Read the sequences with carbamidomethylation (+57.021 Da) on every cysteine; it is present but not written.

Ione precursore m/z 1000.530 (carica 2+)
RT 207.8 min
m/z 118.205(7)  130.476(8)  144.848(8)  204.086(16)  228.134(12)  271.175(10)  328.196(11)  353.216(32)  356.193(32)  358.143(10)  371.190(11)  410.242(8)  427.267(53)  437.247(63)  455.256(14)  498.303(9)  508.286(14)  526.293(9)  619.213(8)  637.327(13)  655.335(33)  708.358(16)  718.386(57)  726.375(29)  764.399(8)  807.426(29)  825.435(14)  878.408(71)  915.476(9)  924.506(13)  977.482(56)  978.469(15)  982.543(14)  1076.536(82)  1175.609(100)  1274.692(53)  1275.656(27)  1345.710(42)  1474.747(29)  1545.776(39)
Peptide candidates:
#1 GLGAGVAEAVVVVCPMETIK, almost certain, 99%
Molecular formula: C87H150N22O27S2
Calculated monoisotopic mass: 1999.0482 Da
From protein: Tricarboxylate transport protein, mitochondrial (SLC25A1, P53007)
Protein positions: 128-147
Species: Homo sapiens
Labelled peaks: 718.39 y6, 878.41 y7, 977.48 y8, 1076.54 y9, 1175.61 y10, 1274.69 y11, 1345.71 y12, 1474.75 y13, 1545.78 y14, 915.48 y18++, 228.13 b3, 356.19 b5, 455.26 b6, 526.29 b7, 655.34 b8, 726.38 b9, 825.44 b10, 924.51 b11, 764.40 y14-H2O++, 437.25 b6-H2O, 508.29 b7-H2O, 637.33 b8-H2O, 708.36 b9-H2O, 807.43 b10-H2O, 328.20 a5, 498.30 a7, 358.14 internal PME, 371.19 internal VAEA

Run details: Taxonomy: Homo sapiens. The sample: material: colorectal tissue, microdissected cells (FFPE); clinical group: normal mucosa. Fragmentation by HCD.